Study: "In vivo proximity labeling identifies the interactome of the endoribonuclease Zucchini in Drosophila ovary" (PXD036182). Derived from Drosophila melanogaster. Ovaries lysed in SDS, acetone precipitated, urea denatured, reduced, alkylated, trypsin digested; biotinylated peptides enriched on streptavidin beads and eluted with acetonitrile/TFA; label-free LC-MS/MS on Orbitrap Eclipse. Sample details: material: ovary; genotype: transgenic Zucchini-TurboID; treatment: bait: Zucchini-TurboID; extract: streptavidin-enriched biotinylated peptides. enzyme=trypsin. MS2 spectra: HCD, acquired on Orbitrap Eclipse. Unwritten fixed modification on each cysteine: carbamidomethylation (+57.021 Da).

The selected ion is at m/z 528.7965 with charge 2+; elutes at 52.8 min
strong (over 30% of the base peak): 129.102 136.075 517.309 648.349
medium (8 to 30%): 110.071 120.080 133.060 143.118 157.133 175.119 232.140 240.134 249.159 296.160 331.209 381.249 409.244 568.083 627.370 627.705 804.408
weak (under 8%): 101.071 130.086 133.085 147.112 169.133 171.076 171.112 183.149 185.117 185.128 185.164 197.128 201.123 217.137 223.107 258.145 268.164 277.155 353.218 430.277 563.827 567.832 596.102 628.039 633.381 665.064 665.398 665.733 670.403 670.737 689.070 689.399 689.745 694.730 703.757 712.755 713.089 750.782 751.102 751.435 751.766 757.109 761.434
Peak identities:
y1: 175.119
y2: 232.140
y3: 331.209
y4: 430.277
y5: 517.309
y6: 648.349
y7: 761.434
b3: 296.160
b4: 409.244
a2: 197.128
a3: 268.164
a4: 381.249
imm Q: 101.071
Top candidate: (pyro)-QIAIMSVVGR [99%]
Chemical formula: C46H81N13O13S
Error: -1.2 ppm
Cleavages seen: 7 of 9
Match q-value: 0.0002
Protein match: Mitochondrial import receptor subunit TOM40 homolog 1 (Tom40, Q9U4L6)
Residues whose order the peaks leave open: Q1-A3